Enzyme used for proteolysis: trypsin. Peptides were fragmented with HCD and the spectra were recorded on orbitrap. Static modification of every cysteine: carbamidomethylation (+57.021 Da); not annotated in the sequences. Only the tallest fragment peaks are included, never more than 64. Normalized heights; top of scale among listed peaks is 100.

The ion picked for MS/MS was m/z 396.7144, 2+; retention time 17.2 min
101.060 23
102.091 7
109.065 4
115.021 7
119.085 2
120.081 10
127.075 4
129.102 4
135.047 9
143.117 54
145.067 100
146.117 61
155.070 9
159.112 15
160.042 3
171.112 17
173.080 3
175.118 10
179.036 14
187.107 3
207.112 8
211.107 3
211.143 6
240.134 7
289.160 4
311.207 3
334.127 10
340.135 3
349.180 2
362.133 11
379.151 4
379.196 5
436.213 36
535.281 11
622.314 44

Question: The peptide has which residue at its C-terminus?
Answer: That is arginine (R).

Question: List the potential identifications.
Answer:
1) GLSVSSSR: 99%

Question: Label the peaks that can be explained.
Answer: a2 = 143.117, b2 = 171.112, y1 = 175.118, b3-H2O = 240.134, y3 = 349.180, y4 = 436.213, y5 = 535.281, y6 = 622.314

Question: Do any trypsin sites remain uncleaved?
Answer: There are none.

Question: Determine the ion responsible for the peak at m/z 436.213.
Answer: That's y4 at m/z 436.213, in other words the last 4 residues (SSSR), charge 1+.